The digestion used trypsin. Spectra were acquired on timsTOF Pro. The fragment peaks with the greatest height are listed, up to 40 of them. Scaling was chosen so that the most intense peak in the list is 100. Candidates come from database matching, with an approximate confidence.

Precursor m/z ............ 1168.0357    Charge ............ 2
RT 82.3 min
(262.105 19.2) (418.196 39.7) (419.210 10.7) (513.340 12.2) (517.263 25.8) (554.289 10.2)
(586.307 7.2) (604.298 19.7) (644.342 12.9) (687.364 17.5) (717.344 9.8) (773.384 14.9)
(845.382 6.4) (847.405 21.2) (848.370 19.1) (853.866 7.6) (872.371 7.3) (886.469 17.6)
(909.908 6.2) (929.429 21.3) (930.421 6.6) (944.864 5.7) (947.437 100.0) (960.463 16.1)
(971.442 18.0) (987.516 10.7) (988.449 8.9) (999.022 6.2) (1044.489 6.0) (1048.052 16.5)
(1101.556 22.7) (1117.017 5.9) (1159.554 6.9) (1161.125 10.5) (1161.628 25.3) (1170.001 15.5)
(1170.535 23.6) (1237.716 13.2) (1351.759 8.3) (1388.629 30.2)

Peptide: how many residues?
Its length is 21 residues.

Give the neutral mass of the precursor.
2334.057 Da, found by subtracting 1.00728 from the m/z and multiplying the difference by 2.

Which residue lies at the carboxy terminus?
Q (glutamine).

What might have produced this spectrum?
YTEPIEDVPC[Carbamidomethyl]GNIC[Carbamidomethyl]GLVGVDQ (prob. 99%)

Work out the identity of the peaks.
262.105 (y2 +DQ), 418.196 (y4 +GV), 517.263 (y5 +V), 687.364 (y7 +GL), 847.405 (y8 +C[Carbamidomethyl]), 1388.629 (y13), 604.298 (b5), 848.370 (b7 +ED), 947.437 (b8 +V), 1044.489 (b9 +P), 929.429 (b8-H2O)

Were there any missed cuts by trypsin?
The peptide contains none.

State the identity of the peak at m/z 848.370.
Identity of m/z 848.370: b7 - the first 7 residues (YTEPIED), charge 1+.

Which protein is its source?
Tr-type G domain-containing protein (EDS130_LOCUS27413, A0A814ZBF2, Adineta ricciae), residues 444 to 464 (not unique: other genes encoding it, 12).

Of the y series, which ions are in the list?
y2, y4, y5, y7, y8 and y13.